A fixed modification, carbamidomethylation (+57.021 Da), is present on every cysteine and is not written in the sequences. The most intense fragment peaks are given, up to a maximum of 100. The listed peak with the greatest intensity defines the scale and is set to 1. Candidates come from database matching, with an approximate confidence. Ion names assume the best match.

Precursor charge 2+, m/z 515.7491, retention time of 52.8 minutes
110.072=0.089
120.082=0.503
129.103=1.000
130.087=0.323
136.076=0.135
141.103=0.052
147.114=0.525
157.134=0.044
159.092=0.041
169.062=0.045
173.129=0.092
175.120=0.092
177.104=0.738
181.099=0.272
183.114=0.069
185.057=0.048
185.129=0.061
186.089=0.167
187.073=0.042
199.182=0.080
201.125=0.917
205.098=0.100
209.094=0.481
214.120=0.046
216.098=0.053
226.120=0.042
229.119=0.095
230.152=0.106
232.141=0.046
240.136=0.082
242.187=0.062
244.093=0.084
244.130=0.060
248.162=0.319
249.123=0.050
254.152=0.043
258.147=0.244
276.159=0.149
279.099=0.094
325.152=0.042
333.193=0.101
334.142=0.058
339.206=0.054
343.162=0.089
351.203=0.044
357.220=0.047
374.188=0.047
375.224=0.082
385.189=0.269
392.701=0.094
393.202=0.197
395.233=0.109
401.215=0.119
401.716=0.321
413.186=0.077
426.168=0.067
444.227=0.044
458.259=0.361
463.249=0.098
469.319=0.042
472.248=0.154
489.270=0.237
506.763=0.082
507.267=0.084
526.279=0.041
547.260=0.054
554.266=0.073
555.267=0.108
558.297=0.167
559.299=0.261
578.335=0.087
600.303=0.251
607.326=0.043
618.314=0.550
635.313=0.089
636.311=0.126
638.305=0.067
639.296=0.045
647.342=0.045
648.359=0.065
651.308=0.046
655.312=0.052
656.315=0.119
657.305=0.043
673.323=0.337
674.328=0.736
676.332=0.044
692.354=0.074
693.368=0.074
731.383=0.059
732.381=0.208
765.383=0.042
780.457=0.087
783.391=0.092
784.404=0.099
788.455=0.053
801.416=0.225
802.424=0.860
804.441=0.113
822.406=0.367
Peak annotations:
147.114 → y1
276.159 → y2
375.224 → y3
489.270 → y4
618.314 → y5
765.383 → y6
822.406 → y7
209.094 → b2
413.186 → b4
129.103 → y1-H2O
130.087 → y1-NH3
258.147 → y2-H2O
357.220 → y3-H2O
472.248 → y4-NH3
600.303 → y5-H2O
374.188 → y6-H2O 2+
181.099 → a2
385.189 → a4
325.152 → internal-ENV-H2O
334.142 → internal-GFE
343.162 → internal-ENV
120.082 → Imm-F
Peptide: [Gln->pyro-Glu]-QPGFENVEK (prob. 99%)
Modified residues: cyclisation to pyroglutamate on the N-terminus | Share of listed intensity explained: 36% | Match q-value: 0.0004 | Precursor neutral mass: 1029.484 Da
Probably mixed in: DLKDYFTK (2+), giving b2 229.119, y2 248.162, y3 395.233, y4 558.297, b5 635.313, y5 673.323, y6 801.416

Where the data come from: Protein digestion was performed with trypsin. Acquisition: HCD on Orbitrap Fusion Lumos.